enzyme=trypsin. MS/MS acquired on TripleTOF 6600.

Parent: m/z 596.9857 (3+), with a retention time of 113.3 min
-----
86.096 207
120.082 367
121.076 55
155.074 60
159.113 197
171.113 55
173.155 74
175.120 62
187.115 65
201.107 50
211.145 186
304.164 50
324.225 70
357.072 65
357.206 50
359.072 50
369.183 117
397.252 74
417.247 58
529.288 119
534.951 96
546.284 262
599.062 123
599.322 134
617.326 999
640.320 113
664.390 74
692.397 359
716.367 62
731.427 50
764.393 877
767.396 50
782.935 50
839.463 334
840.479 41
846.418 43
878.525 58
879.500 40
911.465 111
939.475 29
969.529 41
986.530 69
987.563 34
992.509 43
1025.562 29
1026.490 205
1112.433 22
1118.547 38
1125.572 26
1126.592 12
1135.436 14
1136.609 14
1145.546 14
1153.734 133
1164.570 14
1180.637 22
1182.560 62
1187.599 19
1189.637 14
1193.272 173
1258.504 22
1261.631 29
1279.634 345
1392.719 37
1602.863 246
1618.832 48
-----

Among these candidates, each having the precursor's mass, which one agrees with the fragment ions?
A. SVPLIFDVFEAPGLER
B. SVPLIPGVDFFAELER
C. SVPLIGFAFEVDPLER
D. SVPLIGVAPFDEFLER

The answer is B, SVPLIPGVDFFAELER. Matched b and y fragment ions: 8 for A, 17 for B, 8 for C and 8 for D.

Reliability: 99%
Labelled peaks: y1 = 175.12, y2 = 304.16, y3 = 417.25, y4 = 546.28, y5 = 617.33, y6 = 764.39, y7 = 911.47, y8 = 1026.49, y9 = 1125.57, y10 = 1182.56, y11 = 1279.63, y11^2 = 640.32, y12 = 1392.72, y14 = 1602.86, b4 = 397.25, b7 = 664.39, b10 = 1025.56, y5-H2O = 599.32, y10-H2O = 1164.57, y11-H2O = 1261.63, a2 = 159.11, int(PL) = 211.15, Imm-L/I = 86.10, Imm-F = 120.08